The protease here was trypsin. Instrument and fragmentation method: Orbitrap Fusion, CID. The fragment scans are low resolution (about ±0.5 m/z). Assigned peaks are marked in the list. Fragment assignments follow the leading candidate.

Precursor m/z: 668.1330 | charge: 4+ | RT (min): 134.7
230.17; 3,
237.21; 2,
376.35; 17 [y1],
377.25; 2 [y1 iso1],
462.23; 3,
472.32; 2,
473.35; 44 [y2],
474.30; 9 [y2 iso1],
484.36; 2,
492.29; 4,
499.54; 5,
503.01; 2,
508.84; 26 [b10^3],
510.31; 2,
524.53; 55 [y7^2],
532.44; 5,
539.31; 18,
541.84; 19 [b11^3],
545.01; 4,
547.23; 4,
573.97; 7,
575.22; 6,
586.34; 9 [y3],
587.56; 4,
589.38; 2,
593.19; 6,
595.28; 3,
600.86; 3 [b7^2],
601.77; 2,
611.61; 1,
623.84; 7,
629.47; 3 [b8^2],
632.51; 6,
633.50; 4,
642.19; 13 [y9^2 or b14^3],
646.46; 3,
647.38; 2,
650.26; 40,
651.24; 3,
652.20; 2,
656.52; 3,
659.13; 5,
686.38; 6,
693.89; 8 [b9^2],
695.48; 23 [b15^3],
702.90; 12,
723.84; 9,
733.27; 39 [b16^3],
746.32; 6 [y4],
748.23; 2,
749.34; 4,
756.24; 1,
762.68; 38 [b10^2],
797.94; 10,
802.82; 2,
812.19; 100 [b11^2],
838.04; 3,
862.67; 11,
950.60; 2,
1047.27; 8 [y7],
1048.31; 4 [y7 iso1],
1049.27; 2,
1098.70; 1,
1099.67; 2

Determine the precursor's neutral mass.
In daltons, 2668.503, from (m/z − 1.00728) × 4.

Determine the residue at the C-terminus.
Lysine, i.e. K.

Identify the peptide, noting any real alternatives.
[TMT6plex]-LIGNESK[TMT6plex]GEHVPGFC[Carbamidomethyl]LPK[TMT6plex] [0.99]

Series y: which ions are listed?
y1, y2, y3, y4 and y7.

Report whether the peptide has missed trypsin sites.
The chain stayed uncut after K7, which makes 1.

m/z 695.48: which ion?
For m/z 695.48, the assignment is b15^3: the first 15 residues (LIGNESKGEHVPGFC), charge 3+.

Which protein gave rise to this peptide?
Stalled ribosome sensor GCN1 (GCN1, Q92616), residues 2241 to 2258.